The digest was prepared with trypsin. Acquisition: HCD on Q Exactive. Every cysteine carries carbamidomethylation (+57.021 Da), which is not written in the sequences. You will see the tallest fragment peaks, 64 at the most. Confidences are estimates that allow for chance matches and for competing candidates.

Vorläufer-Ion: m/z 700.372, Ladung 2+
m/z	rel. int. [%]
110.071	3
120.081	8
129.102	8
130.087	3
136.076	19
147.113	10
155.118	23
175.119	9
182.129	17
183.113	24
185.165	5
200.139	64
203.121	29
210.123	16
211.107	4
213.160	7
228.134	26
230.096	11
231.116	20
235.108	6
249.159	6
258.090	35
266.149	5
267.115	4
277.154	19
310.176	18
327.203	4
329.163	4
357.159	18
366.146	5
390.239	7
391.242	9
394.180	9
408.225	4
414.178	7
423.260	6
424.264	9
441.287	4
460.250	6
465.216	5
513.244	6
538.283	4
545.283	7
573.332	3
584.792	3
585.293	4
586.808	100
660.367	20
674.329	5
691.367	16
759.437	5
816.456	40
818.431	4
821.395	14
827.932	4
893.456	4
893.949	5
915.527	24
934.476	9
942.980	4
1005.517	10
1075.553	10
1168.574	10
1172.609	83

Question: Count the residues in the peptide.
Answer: Peptide length = 13 residues.

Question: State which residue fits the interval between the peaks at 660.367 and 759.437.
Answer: The gap is 99.070, which matches valine (V), residue mass 99.068.

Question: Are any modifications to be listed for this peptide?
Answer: No modification to report.

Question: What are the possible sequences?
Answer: QVPCVGVSIGVER 99%

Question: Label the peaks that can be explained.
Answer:
ion	m/z
y1	175.119
a2	200.139
b2-H2O	210.123
b2-NH3	211.107
b2	228.134
PC-CO internal	230.096
PC internal	258.090
VPC internal	357.159
PCVG internal	414.178
y4	460.250
y10++	538.283
y5	573.332
y11++	586.808
y6	660.367
parent-H2O++	691.367
y7	759.437
y8	816.456
y9	915.527
y10	1075.553
y11	1172.609